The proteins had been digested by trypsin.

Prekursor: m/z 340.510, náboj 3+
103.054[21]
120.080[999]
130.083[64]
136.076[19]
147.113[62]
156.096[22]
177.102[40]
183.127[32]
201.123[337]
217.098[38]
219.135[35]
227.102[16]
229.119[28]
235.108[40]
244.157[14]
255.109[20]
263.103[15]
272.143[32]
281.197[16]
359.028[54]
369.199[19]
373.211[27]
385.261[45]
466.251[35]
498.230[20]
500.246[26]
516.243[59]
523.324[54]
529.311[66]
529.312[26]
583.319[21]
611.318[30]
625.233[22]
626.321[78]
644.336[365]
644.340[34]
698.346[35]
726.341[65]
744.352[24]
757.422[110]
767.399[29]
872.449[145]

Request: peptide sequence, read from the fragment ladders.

Precursor neutral mass is 1018.508 Da (m/z 340.510, charge state 3+).

y series, reading in from the C-terminus, initial value water plus a proton (19.018):
y1 147.113: +128.095 = K
y3 373.211: +226.098 = perhaps E + P (order unknown)
y4 529.311: +156.100 = R
y5 644.336: +115.025 = D
y6 757.422: +113.086 = L/I
y7 872.449: +115.027 = D
The last y ion falls 147.07 short of MH+, which corresponds to F

Combined: FDLDR{226.098}K. These steps give only the mass of each gap. Mass does not tell L from I, so L stands for either.

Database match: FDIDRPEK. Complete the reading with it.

226.098 Da is PE, whose residues add up to 226.095.
Whole peptide: calculated 1018.508 Da, measured 1018.508.

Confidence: 99%
Ion assignments: {"immonium F": 120.08, "y1": 147.11, "int DI-CO": 201.12, "int PE": 227.10, "int DI": 229.12, "a2": 235.11, "b2": 263.10, "y3": 373.21, "int DRPE": 498.23, "int DIDR": 500.25, "y4": 529.31, "y5-H2O": 626.32, "y5": 644.34, "y6": 757.42, "y7": 872.45}